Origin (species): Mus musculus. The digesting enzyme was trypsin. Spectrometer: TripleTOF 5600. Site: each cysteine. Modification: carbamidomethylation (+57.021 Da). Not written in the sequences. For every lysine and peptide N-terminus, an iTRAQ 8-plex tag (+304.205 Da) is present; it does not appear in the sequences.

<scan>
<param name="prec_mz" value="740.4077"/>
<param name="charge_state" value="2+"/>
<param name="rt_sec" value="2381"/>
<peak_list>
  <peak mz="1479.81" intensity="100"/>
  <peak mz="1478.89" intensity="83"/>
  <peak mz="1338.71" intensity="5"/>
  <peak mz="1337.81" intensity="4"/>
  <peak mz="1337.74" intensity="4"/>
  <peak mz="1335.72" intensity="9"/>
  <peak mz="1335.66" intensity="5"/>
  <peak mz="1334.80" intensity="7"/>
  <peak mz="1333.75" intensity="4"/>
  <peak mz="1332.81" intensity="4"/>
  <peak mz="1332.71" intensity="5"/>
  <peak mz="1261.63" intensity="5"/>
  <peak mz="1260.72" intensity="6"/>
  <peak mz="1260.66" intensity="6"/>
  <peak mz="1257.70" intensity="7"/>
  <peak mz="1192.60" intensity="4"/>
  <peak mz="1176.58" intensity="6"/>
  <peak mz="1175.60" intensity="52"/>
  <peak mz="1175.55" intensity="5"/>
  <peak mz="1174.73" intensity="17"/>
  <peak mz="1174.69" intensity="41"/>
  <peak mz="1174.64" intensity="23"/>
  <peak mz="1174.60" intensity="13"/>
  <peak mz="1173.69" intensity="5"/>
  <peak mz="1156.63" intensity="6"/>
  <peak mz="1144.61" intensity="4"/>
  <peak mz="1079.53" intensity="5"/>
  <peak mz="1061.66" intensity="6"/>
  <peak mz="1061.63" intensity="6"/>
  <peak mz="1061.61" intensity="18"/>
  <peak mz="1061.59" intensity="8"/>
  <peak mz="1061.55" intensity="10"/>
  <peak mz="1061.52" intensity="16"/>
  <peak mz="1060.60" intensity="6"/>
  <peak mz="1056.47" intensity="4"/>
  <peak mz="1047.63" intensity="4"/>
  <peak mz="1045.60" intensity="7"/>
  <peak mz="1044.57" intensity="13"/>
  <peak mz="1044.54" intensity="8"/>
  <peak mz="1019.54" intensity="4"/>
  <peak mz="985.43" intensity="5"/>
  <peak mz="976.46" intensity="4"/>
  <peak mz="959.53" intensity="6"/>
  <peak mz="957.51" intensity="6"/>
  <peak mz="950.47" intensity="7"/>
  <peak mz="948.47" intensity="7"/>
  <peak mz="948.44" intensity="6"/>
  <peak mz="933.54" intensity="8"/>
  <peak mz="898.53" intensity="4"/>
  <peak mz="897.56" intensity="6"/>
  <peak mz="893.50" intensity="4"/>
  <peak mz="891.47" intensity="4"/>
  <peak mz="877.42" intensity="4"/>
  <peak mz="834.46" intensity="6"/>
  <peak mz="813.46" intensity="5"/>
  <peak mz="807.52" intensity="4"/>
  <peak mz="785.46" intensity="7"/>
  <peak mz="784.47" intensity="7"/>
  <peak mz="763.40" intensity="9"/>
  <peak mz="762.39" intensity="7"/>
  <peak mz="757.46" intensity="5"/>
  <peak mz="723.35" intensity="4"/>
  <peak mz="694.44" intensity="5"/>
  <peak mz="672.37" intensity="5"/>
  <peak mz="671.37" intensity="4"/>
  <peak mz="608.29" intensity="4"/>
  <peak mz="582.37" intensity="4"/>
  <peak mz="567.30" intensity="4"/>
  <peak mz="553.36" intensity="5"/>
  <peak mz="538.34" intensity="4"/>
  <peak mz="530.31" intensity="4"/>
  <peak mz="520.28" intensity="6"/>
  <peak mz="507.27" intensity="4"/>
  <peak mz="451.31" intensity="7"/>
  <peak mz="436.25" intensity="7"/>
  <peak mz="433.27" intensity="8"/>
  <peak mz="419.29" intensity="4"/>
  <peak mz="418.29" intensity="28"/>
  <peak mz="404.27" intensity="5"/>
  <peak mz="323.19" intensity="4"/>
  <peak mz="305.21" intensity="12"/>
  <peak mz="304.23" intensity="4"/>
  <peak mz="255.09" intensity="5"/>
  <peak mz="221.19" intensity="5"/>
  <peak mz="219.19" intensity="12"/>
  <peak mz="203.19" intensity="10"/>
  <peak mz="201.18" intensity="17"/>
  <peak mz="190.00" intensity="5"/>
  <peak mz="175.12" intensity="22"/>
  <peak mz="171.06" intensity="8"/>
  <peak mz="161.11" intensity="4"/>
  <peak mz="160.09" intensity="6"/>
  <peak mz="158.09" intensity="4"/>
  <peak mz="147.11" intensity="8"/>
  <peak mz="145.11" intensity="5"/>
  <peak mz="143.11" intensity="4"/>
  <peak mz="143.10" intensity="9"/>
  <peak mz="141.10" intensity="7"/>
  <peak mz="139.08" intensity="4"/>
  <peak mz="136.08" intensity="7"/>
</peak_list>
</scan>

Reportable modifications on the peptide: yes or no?
Negative.

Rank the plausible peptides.
1. MSAEINEIIR (firm)

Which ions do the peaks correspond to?
- y(1)-17, 158.09
- y(1), 175.12
- b(1), 436.25
- b(4), 723.35
- y(6), 757.46
- b(6), 950.47
- y(8), 957.51
- y(9), 1044.57
- b(7)-18, 1061.52
- b(7), 1079.53
- b(8)-18, 1174.60
- b(8)-17, 1175.60
- b(8), 1192.60
- precursor, 1479.81

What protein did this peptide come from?
Vinculin (Vcl, Q64727), residues 237 to 246.

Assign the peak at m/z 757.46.
The signal at m/z 757.46 is annotated y(6): the last 6 residues (INEIIR), charge 1+.